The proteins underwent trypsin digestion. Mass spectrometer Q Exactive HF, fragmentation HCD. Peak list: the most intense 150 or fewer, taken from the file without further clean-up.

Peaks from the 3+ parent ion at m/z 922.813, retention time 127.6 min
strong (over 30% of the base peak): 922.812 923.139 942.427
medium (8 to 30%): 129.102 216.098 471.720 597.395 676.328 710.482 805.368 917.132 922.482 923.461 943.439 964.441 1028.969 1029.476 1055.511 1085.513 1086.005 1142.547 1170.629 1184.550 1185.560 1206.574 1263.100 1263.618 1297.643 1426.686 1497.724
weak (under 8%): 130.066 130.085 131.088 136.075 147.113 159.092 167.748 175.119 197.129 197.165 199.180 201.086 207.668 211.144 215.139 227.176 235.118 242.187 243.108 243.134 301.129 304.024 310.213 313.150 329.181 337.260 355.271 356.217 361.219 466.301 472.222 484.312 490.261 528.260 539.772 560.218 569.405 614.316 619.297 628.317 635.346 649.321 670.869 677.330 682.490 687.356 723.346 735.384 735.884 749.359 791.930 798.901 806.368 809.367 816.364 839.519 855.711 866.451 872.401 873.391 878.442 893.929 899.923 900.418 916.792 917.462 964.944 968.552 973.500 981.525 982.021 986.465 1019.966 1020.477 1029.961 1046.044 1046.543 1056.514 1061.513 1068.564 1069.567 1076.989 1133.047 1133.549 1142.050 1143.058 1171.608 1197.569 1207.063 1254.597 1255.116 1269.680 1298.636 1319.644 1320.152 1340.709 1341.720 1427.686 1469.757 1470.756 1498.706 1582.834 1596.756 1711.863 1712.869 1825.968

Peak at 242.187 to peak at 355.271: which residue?
Observed difference: 113.084. Matching residue: leucine or isoleucine (L/I). Residue mass: 113.084.

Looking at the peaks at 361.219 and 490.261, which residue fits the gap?
That is a gap of 129.042, so it matches glutamate (E) (residue mass 129.043).

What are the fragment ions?
175.119 -> y1 | 199.180 -> internal LI-CO | 201.086 -> internal AE | 215.139 -> internal IE-CO | 227.176 -> internal LI | 242.187 -> b2 | 243.134 -> internal IE | 337.260 -> b3-H2O | 355.271 -> b3 | 356.217 -> internal LIE | 361.219 -> y3 | 466.301 -> b4-H2O | 471.720 -> y8^2+ | 472.222 -> y8^2+ iso1 | 484.312 -> b4 | 490.261 -> y4 | 528.260 -> y9^2+ | 569.405 -> a5 | 597.395 -> b5 | 619.297 -> y5 | 635.346 -> b11^2+ | 649.321 -> y11^2+ | 670.869 -> b12^2+ | 676.328 -> y6 | 677.330 -> y6 iso1 | 682.490 -> a6 | 710.482 -> b6 | 735.384 -> b13^2+ | 735.884 -> b13^2+ iso1 | 749.359 -> y13^2+ | 791.930 -> b14^2+ | 798.901 -> y14^2+ | 805.368 -> y7 | 806.368 -> y7 iso1 | 839.519 -> b7 | 899.923 -> y16^2+ | 900.418 -> y16^2+ iso1 | 916.792 -> precursor-H2O^3+ | 917.132 -> precursor-H2O^3+ iso1 | 917.462 -> precursor-H2O^3+ iso2 | 942.427 -> y8 | 943.439 -> y8 iso1 | 964.441 -> y17^2+ | 964.944 -> y17^2+ iso1 | 968.552 -> b8 | 981.525 -> b17^2+ | 982.021 -> b17^2+ iso1 | 1019.966 -> y18-H2O^2+ | 1028.969 -> y18^2+ | 1029.476 -> y18^2+ iso1 | 1046.044 -> b18^2+ | 1046.543 -> b18^2+ iso1 | 1055.511 -> y9 | 1056.514 -> y9 iso1 | 1076.989 -> y19-NH3^2+ | 1085.513 -> y19^2+ | 1086.005 -> y19^2+ iso1 | 1133.047 -> y20-H2O^2+ | 1133.549 -> y20-H2O^2+ iso1 | 1142.050 -> y20^2+ | 1142.547 -> y20^2+ iso1 | 1143.058 -> y20^2+ iso2 | 1170.629 -> b10 | 1184.550 -> y10 | 1185.560 -> y10 iso1 | 1197.569 -> y21-H2O^2+ | 1206.574 -> y21^2+ | 1254.597 -> y22-NH3^2+ | 1263.100 -> y22^2+ | 1269.680 -> b11 | 1297.643 -> y11 | 1298.636 -> y11 iso1 | 1319.644 -> y23^2+ | 1320.152 -> y23^2+ iso1 | 1340.709 -> b12 | 1341.720 -> b12 iso1 | 1426.686 -> y12 | 1427.686 -> y12 iso1 | 1469.757 -> b13 | 1470.756 -> b13 iso1 | 1497.724 -> y13 | 1582.834 -> b14 | 1596.756 -> y14

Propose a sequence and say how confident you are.
* KLIELLEESDVAEIEIHEGEESVR | 0.90

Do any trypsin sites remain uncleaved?
The enzyme failed to cut after K1, giving a count of 1.